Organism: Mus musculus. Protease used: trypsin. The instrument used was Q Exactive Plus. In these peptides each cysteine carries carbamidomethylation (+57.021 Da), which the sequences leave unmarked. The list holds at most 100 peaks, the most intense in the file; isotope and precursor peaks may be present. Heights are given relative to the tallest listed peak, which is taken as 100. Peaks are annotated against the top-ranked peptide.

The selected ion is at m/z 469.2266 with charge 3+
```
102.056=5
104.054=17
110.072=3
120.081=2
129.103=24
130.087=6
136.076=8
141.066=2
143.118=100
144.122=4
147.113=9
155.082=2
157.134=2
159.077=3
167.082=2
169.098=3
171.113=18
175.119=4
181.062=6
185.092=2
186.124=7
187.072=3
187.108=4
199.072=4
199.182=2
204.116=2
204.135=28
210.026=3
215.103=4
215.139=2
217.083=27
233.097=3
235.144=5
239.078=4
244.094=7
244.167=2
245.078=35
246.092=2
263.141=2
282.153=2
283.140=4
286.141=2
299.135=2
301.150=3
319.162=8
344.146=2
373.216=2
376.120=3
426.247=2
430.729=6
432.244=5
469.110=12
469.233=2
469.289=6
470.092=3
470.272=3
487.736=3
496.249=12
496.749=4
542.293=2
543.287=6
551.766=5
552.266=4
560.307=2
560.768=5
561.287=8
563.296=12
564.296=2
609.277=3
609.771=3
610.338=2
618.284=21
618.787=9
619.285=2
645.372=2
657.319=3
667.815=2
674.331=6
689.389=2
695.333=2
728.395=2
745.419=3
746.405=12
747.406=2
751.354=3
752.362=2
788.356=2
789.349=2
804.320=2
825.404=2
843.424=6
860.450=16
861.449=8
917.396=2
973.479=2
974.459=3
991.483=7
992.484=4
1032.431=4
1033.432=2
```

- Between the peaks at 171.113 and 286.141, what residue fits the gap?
  gap=115.028; residue=aspartate (D); residue mass=115.027

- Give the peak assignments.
  147.113 (y1); 204.135 (y2); 319.162 (y3); 432.244 (y4); 561.287 (y5); 689.389 (y6); 746.405 (y7); 860.450 (y8); 430.729 (y8^2); 991.483 (y9); 496.249 (y9^2); 560.768 (y10^2); 618.284 (y11^2); 667.815 (y12^2); 171.113 (b2); 286.141 (b3); 129.103 (y1-18); 130.087 (y1-17); 186.124 (y2-18); 187.108 (y2-17); 301.150 (y3-18); 728.395 (y7-18); 843.424 (y8-17); 973.479 (y9-18); 974.459 (y9-17); 487.736 (y9-17^2); 551.766 (y10-18^2); 609.277 (y11-18^2); 609.771 (y11-17^2); 143.118 (a2); 215.103 (int VD); 217.083 (int DE-28); 245.078 (int DE); 246.092 (int MN); 344.146 (int VDE); 376.120 (int DEM); 102.056 (E immonium); 104.054 (M immonium); 144.122 (a2 iso1); 496.749 (y9^2 iso1); 552.266 (y10-18^2 iso1); 618.787 (y11^2 iso1); 619.285 (y11^2 iso2); 747.406 (y7 iso1); 861.449 (y8 iso1); 992.484 (y9 iso1)

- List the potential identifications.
  * AVDEMNGKELN(+0.98)GK, 98%

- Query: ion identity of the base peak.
  Peak m/z 143.118 -> a2: the first 2 residues (AV), charge 1+, minus CO.